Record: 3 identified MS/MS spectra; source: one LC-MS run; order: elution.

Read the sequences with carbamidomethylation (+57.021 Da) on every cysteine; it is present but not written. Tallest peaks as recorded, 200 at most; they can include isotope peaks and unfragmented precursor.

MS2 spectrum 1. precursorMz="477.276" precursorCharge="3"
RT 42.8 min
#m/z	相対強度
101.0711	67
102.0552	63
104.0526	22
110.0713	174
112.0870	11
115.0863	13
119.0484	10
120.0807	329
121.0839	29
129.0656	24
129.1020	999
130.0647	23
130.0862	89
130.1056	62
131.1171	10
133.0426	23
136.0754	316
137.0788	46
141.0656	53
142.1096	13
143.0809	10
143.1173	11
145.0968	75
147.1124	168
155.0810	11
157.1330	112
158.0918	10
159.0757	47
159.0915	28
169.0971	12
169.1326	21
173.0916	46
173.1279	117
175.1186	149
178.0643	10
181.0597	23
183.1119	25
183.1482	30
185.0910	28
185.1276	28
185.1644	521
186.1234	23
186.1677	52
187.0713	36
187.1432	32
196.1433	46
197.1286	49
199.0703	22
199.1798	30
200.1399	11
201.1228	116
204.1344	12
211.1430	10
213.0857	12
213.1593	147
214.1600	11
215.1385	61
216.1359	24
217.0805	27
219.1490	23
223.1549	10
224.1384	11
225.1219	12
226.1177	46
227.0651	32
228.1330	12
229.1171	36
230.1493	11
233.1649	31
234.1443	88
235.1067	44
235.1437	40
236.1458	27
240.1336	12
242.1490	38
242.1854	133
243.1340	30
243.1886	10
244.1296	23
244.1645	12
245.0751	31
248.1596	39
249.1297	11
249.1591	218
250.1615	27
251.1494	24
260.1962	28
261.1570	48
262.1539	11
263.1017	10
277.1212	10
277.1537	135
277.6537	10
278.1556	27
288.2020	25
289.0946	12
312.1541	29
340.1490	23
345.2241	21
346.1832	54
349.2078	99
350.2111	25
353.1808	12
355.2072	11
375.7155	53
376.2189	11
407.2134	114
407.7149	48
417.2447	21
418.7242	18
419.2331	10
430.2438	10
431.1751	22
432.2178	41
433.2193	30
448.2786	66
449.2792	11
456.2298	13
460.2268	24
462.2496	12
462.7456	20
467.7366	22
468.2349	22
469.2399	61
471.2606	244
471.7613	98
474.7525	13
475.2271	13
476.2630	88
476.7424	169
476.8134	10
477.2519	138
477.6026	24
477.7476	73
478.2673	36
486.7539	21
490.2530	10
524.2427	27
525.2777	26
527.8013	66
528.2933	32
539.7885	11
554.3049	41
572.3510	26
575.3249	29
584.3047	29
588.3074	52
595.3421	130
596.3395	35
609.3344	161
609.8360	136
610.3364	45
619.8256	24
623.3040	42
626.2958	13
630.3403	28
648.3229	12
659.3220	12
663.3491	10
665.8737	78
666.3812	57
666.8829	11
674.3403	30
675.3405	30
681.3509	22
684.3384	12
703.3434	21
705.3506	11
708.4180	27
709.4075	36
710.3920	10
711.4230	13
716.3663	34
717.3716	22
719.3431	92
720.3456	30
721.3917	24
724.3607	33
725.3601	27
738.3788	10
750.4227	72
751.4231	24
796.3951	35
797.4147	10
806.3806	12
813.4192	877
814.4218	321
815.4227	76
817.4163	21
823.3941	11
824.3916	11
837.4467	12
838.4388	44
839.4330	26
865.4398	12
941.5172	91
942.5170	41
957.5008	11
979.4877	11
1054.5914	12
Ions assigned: [(175.1186, "y1 +R"), (346.1832, "y3 +GN"), (475.2271, "y4 +E"), (588.3074, "y5 +L"), (716.3663, "y6 +Q"), (813.4192, "y7 +P"), (407.2134, "y7++"), (941.5172, "y8 +K"), (471.2606, "y8++"), (1054.5914, "y9 +L"), (527.8013, "y9++"), (609.3344, "y10++ +Y"), (665.8737, "y11++ +L"), (213.1593, "b2 +VL"), (158.0918, "y1-NH3"), (796.3951, "y7-NH3"), (462.7456, "y8-NH3++"), (185.1644, "a2"), (101.0711, "immonium Q"), (102.0552, "immonium E"), (112.0870, "immonium R-NH3"), (136.0754, "immonium Y"), (137.0788, "immonium Y iso1"), (186.1677, "a2 iso1"), (407.7149, "y7++ iso1"), (471.7613, "y8++ iso1"), (609.8360, "y10++ iso1"), (610.3364, "y10++ iso2"), (666.3812, "y11++ iso1"), (666.8829, "y11++ iso2"), (717.3716, "y6 iso1"), (814.4218, "y7 iso1"), (815.4227, "y7 iso2"), (942.5170, "y8 iso1")]
Proposed peptides: {"VLYLKPQLEGNR": "secure, 99%"}
Modifications: none | Theoretical neutral mass: 1428.8089 Da

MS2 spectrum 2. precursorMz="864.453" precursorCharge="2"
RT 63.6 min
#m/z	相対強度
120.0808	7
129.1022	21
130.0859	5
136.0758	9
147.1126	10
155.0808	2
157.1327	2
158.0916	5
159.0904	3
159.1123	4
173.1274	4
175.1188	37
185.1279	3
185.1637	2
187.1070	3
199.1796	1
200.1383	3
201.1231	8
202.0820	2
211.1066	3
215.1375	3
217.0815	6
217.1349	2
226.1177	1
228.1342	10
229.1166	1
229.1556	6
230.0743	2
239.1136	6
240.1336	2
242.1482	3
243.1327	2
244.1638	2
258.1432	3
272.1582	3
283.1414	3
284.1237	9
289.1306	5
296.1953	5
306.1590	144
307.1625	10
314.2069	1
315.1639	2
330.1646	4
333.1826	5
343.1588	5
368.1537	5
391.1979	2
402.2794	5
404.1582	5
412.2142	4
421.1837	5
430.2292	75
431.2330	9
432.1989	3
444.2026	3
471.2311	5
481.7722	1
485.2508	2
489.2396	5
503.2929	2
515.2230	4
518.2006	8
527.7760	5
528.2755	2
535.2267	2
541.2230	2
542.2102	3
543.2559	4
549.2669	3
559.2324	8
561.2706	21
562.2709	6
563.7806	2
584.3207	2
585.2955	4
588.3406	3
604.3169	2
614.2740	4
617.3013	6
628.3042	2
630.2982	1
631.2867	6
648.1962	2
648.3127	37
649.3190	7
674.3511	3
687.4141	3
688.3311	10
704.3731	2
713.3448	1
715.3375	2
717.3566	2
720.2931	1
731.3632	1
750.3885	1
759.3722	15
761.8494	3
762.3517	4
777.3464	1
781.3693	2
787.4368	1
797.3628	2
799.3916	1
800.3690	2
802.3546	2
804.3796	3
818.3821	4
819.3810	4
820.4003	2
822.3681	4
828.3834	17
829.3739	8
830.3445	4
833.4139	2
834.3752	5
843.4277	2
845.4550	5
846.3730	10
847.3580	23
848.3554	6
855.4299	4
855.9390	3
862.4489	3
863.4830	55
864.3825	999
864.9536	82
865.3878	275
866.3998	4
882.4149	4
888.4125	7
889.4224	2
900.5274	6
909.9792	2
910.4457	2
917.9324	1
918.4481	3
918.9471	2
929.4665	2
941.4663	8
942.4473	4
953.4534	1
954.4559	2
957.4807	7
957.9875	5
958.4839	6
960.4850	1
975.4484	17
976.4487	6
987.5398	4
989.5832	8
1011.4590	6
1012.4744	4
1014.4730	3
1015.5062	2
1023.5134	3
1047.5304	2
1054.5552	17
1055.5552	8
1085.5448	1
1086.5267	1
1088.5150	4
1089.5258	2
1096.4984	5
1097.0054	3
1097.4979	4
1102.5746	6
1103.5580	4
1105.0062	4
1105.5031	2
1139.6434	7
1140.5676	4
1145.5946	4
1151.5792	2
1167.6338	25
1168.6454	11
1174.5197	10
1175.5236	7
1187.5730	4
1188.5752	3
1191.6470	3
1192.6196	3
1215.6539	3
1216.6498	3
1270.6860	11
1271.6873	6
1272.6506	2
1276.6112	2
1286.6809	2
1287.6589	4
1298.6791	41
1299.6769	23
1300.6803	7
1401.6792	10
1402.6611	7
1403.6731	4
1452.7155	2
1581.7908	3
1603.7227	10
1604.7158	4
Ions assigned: [(147.1126, "y1 +K"), (333.1826, "y3 +GE"), (430.2292, "y4 +P"), (561.2706, "y5 +M"), (674.3511, "y6 +I"), (787.4368, "y7 +L"), (900.5274, "y8 +L"), (1272.6506, "y12"), (185.1279, "b2 +AL"), (585.2955, "b5 +RDE"), (713.3448, "b7 +GA"), (828.3834, "b8 +D"), (941.4663, "b9 +L"), (471.2311, "b9++"), (1054.5552, "b10 +L"), (527.7760, "b10++"), (1167.6338, "b11 +I"), (584.3207, "b11++"), (1298.6791, "b12 +M"), (1581.7908, "b15 +PGE"), (129.1022, "y1-H2O"), (130.0859, "y1-NH3"), (258.1432, "y2-H2O"), (315.1639, "y3-H2O"), (412.2142, "y4-H2O"), (543.2559, "y5-H2O"), (628.3042, "y12-NH3++"), (157.1327, "a2"), (1139.6434, "a11"), (1270.6860, "a12"), (284.1237, "internal-PGE"), (431.2330, "y4 iso1"), (528.2755, "b10++ iso1"), (562.2709, "y5 iso1"), (1055.5552, "b10 iso1"), (1168.6454, "b11 iso1"), (1271.6873, "a12 iso1"), (1299.6769, "b12 iso1"), (1300.6803, "b12 iso2")]
Proposed peptides: {"ALRDEGADLLIMPGEK": "secure, 99%"}
Modifications: none | Theoretical neutral mass: 1726.8924 Da

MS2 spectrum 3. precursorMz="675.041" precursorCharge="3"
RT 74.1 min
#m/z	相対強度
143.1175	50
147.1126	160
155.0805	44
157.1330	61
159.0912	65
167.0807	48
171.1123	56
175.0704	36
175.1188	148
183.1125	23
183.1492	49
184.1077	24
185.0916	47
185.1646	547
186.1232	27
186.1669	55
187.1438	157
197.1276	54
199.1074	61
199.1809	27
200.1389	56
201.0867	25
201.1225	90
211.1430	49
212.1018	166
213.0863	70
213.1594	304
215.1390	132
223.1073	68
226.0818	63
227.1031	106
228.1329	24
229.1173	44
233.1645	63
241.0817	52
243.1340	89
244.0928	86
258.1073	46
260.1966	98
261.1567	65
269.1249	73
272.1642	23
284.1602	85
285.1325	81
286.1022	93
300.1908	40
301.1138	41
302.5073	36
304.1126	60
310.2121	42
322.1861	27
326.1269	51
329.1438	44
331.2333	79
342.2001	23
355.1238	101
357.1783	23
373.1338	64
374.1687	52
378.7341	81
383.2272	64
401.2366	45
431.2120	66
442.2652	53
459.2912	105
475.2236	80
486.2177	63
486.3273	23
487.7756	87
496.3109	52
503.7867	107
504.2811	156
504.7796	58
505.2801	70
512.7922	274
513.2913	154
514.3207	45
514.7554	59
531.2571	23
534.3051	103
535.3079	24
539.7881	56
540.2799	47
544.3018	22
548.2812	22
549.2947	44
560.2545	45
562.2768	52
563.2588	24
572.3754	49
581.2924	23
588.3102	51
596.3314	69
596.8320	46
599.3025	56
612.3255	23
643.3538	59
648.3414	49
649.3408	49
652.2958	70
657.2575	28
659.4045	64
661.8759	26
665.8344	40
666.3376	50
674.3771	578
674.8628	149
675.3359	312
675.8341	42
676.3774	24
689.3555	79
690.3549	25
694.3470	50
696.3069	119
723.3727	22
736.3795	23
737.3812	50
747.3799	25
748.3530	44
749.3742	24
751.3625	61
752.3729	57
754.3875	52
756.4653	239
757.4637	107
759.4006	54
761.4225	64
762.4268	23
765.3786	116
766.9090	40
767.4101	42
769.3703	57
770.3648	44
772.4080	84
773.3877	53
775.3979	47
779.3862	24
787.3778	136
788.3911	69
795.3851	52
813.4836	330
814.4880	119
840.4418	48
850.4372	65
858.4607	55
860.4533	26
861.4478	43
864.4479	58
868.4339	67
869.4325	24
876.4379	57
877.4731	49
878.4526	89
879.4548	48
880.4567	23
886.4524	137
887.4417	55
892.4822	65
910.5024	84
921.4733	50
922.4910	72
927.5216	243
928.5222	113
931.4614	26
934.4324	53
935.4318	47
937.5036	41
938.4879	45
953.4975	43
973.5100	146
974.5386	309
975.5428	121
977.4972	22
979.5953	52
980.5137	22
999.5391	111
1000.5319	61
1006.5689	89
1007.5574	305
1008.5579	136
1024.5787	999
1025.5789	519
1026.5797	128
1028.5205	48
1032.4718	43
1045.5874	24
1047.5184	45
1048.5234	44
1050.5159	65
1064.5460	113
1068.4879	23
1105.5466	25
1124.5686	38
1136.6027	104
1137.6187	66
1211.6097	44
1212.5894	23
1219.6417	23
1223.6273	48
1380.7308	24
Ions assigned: [(147.1126, "y1 +K"), (260.1966, "y2 +L"), (331.2333, "y3 +A"), (459.2912, "y4 +Q"), (572.3754, "y5 +I"), (659.4045, "y6 +S"), (756.4653, "y7 +P"), (378.7341, "y7++"), (813.4836, "y8 +G"), (927.5216, "y9 +N"), (1024.5787, "y10 +P"), (512.7922, "y10++"), (213.1594, "b2 +VI"), (300.1908, "b3 +S"), (401.2366, "b4 +T"), (514.3207, "b5 +L"), (772.4080, "b7 +EE"), (886.4524, "b8 +N"), (999.5391, "b9 +L"), (442.2652, "y4-NH3"), (910.5024, "y9-NH3"), (1006.5689, "y10-H2O"), (1007.5574, "y10-NH3"), (503.7867, "y10-H2O++"), (504.2811, "y10-NH3++"), (383.2272, "b4-H2O"), (496.3109, "b5-H2O"), (868.4339, "b8-H2O"), (185.1646, "a2"), (486.3273, "a5"), (858.4607, "a8"), (155.0805, "internal-GP"), (167.0807, "internal-PS-H2O"), (183.1125, "internal-IS-H2O"), (183.1492, "internal-LP-CO"), (184.1077, "internal-PN-CO"), (185.0916, "internal-PS"), (187.1438, "internal-TL-CO"), (197.1276, "internal-TL-H2O"), (200.1389, "internal-NL-CO"), (201.1225, "internal-IS"), (211.1430, "internal-LP"), (212.1018, "internal-PN"), (215.1390, "internal-TL"), (226.0818, "internal-EN-H2O"), (228.1329, "internal-NL"), (243.1340, "internal-LE"), (244.0928, "internal-EN"), (269.1249, "internal-PNG"), (355.1238, "internal-EEN-H2O"), (357.1783, "internal-ENL"), (373.1338, "internal-EEN"), (431.2120, "internal-STLE"), (486.2177, "internal-LEEN"), (186.1669, "a2 iso1"), (504.7796, "y10-NH3++ iso1"), (505.2801, "y10-NH3++ iso2"), (513.2913, "y10++ iso1"), (757.4637, "y7 iso1"), (814.4880, "y8 iso1"), (869.4325, "b8-H2O iso1"), (928.5222, "y9 iso1"), (1008.5579, "y10-NH3 iso1"), (1025.5789, "y10 iso1"), (1026.5797, "y10 iso2")]
Proposed peptides: {"VISTLEENLPNGPSIQALK": "secure, 99%"}
Modifications: none | Theoretical neutral mass: 2022.0997 Da
Likely interfering peptide: MKGPIYDEIPDLNPVYR, 3+, precursor 674.01. Ions: y1 175.1188, y4 534.3051, y5 648.3414, b8 934.4324, y8 973.5100, b9 1047.5184

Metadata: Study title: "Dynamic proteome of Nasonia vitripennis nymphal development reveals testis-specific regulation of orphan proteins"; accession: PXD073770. Sampled organism(s): Nasonia vitripennis. Peptides were generated by digestion with trypsin. The peptides were measured on Q Exactive HF.